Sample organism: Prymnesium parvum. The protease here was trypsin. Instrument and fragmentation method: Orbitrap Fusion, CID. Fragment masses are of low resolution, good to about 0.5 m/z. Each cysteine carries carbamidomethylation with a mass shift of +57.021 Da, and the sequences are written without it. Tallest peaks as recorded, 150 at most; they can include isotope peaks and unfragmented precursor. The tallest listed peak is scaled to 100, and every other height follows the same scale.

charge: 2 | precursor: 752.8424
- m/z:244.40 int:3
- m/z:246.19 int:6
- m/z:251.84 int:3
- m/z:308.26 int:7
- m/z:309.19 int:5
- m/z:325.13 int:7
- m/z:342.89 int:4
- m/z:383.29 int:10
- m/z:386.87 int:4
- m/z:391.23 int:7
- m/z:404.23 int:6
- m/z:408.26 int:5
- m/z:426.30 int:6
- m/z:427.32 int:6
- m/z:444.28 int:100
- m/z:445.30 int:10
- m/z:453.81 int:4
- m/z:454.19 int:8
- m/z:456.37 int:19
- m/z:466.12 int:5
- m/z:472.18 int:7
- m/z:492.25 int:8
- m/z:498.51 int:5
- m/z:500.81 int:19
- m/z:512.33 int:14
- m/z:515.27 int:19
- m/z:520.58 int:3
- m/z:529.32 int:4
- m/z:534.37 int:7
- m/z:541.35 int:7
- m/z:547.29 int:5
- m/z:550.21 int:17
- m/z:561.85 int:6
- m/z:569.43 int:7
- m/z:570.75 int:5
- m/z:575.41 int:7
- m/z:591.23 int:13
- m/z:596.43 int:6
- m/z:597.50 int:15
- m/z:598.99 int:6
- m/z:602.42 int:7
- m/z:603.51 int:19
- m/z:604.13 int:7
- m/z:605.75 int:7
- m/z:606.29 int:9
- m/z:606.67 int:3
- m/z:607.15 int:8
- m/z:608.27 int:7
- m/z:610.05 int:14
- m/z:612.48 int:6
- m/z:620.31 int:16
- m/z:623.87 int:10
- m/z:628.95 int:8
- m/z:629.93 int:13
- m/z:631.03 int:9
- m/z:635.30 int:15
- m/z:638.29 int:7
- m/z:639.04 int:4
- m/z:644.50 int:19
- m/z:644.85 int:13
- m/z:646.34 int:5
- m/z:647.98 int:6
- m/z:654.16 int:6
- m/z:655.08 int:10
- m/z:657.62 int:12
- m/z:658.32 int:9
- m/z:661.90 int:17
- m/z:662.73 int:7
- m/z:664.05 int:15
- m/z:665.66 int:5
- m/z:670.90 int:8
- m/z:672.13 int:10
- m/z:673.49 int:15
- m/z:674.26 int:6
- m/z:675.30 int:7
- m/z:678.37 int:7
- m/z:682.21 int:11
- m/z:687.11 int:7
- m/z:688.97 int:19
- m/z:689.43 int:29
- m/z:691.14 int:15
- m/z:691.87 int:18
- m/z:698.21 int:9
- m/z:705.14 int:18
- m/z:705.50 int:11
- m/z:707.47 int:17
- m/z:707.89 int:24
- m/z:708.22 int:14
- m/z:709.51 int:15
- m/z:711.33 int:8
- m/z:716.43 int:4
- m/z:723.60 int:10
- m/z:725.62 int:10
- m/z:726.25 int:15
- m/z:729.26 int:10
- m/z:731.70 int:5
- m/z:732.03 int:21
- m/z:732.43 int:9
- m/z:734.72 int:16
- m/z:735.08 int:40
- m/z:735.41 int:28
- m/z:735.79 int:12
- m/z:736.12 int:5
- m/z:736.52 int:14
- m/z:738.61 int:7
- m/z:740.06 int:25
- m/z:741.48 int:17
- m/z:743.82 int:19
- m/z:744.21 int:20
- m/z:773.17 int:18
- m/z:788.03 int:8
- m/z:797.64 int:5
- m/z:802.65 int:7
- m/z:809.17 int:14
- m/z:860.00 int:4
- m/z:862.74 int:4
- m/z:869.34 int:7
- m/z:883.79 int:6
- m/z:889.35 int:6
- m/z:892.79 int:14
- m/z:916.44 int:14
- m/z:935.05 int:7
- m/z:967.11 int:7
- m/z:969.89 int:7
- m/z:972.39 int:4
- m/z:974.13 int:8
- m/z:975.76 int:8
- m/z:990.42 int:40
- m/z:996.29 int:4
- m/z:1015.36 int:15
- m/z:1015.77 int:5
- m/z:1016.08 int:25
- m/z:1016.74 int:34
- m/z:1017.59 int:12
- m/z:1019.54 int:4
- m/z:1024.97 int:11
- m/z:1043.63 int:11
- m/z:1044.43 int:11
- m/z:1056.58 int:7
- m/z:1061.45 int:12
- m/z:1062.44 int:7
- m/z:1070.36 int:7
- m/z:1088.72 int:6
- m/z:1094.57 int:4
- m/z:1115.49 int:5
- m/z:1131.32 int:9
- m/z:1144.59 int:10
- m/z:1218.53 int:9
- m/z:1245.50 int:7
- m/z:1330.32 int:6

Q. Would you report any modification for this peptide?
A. No.

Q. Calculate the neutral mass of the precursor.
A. (m/z − 1.00728) × 2 = 1503.670 Da.

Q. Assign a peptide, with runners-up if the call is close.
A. TASTENQEEAPTAR (high)

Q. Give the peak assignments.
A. 444.28 [y4] | 990.42 [b9] | 743.82 [precursor-H2O^2] | 644.50 [y6] | 515.27 [y5] | 1015.36 [y9] | 1061.45 [b10] | 1044.43 [b10-NH3] | 445.30 [y4 isotope] | 1144.59 [y10] | 732.43 [b7] | 472.18 [b5-H2O] | 1245.50 [y11] | 1062.44 [b10 isotope] | 604.13 [b6] | 426.30 [y4-H2O] | 246.19 [y2] | 972.39 [b9-H2O]

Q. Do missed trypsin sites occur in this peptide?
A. None present.

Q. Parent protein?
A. Lysosomal dipeptide transporter MFSD1 (AB1Y20_020257, A0AB34JWU7), residues 198 to 211.

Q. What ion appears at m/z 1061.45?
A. The annotation at m/z 1061.45 is b10, which stands for the first 10 residues (TASTENQEEA), charge 1+.

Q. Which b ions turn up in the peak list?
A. b6, b7, b9 and b10.